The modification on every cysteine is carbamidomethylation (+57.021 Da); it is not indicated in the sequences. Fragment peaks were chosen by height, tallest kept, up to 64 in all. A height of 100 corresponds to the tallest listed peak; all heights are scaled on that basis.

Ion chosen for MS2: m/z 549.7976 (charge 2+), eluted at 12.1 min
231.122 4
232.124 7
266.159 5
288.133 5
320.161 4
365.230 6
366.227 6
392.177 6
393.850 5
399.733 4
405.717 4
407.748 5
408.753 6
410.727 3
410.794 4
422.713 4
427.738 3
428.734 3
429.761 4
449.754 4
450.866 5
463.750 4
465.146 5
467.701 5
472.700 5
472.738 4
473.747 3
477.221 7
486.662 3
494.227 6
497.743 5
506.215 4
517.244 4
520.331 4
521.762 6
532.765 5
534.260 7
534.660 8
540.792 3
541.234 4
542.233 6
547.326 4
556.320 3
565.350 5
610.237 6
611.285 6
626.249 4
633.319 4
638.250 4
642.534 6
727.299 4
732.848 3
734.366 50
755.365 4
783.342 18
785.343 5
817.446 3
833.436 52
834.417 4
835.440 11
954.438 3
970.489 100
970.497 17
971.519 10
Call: KHVTVTEER (confident, 98%)
Mods: none; Calculated mass: 1097.5829 Da; Share of listed intensity explained: 29%; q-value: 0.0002; Protein match: 3-hydroxybutyryl-CoA dehydratase (CCNA_03613, A0A0H3CC15); Species: Caulobacter vibrioides; Observed mass: 1097.581 Da; Specificity: one end was not made by the enzyme; Order not fixed by the main ion series: T6-R9
Annotation:
y4: 534.260
y5 +V: 633.319
y6 +T: 734.366
y7 +V: 833.436
y8 +H: 970.497
b2 +KH: 266.159
b3 +V: 365.230
b5 +TV: 565.350
b5-H2O: 547.326
precursor-H2O^2: 540.792

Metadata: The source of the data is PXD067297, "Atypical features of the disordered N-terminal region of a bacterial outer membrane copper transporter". Organism of origin: Caulobacter vibrioides NA1000. Sample conditions: strain: NA1000; medium: PYE. Digestion enzyme: trypsin. Acquisition was done on timsTOF Pro.